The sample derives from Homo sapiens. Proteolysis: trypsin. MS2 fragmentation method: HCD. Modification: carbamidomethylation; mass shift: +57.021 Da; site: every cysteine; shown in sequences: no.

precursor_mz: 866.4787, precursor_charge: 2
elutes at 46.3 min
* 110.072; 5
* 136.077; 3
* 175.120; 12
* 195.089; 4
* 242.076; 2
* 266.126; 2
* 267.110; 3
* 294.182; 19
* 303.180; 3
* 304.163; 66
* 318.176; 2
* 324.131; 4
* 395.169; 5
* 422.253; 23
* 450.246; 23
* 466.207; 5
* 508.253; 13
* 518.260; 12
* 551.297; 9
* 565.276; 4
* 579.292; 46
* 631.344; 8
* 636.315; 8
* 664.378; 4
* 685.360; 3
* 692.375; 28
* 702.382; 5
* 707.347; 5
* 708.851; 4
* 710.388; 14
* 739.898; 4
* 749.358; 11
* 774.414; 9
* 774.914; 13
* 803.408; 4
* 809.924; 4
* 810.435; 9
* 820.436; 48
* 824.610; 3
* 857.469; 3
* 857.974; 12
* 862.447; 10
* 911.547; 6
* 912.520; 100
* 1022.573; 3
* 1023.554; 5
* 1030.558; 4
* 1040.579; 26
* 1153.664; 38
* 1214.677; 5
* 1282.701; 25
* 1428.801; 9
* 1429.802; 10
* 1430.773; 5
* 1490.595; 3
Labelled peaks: 175.120 y1+, 304.163 y2+, 518.260 y4+, 631.344 y5+, 702.382 y6+, 912.520 y8+, 1040.579 y9+, 1153.664 y10+, 1282.701 y11+, 710.388 y12++, 774.414 y14++, 450.246 b5+, 579.292 b6+, 692.375 b7+, 820.436 b8+, 1428.801 b14+, 685.360 y6-NH3+, 1022.573 y9-H2O+, 1023.554 y9-NH3+, 803.408 b8-NH3+, 422.253 a5+, 551.297 a6+, 664.378 a7+, 857.469 p-H2O++, 195.089 int GH, 266.126 int AGH, 267.110 int HE, 324.131 int GHE, 395.169 int AGHE, 508.253 int HELQ, 110.072 H immonium, 774.914 y14++ isotope, 1429.802 b14+ isotope
Top candidate: LAAGHELQPLAIVDQ(+0.98)R (prob. 99%)
Modifications: deamidation on Q15
Cleavages seen: 11 of 15
From protein: Gap junction alpha-1 protein (GJA1, P17302)
Protein's organism: Homo sapiens
Residues the ladder does not order: L1-A2, A3-G4, P9-L10, V13-D14